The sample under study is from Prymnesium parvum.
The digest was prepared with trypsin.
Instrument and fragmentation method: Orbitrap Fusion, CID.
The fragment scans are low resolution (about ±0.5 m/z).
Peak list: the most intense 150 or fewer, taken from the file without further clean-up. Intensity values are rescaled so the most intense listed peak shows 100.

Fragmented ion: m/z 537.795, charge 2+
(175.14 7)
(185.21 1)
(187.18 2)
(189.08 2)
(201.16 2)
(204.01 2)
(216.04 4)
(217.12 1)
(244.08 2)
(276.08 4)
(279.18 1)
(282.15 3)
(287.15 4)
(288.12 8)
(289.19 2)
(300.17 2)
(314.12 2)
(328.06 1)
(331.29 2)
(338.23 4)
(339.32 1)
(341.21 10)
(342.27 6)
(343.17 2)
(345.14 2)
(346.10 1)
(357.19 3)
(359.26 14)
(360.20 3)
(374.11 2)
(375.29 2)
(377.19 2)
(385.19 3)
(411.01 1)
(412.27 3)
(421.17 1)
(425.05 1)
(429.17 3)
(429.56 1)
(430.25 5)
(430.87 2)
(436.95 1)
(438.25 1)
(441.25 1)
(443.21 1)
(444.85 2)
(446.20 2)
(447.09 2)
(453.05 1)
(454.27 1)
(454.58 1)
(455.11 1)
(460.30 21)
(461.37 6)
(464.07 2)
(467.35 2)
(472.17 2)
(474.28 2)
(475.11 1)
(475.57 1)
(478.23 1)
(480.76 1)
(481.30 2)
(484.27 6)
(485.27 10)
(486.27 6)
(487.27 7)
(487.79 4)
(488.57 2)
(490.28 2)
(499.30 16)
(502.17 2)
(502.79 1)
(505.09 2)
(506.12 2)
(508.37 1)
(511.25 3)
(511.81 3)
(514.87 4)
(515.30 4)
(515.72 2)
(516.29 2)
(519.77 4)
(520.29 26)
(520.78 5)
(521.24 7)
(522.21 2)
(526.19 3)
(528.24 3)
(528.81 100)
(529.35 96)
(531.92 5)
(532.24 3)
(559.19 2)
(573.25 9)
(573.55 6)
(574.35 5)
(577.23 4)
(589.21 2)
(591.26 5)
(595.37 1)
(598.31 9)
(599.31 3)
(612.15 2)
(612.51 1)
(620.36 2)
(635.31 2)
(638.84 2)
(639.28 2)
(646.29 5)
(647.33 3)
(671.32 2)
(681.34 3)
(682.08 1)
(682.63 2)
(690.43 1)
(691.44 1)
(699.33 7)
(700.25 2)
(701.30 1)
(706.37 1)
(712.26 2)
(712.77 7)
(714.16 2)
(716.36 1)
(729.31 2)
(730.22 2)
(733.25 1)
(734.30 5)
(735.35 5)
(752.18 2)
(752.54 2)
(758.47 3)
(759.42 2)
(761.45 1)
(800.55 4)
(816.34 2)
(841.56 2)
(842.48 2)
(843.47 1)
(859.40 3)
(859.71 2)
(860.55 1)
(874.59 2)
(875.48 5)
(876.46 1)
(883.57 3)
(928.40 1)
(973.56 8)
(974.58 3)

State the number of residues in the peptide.
10 amino acid residues.

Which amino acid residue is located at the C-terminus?
The residue is arginine (R).

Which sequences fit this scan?
QSTGQLTALR (99%)

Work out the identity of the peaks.
528.81 is parent-18^2, 460.30 is y(4), 359.26 is y(3), 341.21 is y(3)-18, 485.27 is b(5)-17, 598.31 is b(6)-17, 573.25 is y(5), 288.12 is y(2), 699.33 is b(7)-17, 175.14 is y(1), 461.37 is y(4) 13C, 484.27 is b(5)-18, 216.04 is b(2), 360.20 is y(3) 13C, 758.47 is y(7), 599.31 is b(6)-17 13C, 357.19 is b(4)-17, 883.57 is b(9)-17, 374.11 is b(4), 700.25 is b(7)-17 13C, 300.17 is b(3)-17

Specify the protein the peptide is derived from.
Fungal lipase-type domain-containing protein (AB1Y20_013942, A0AB34IGX3), residues 336 to 345.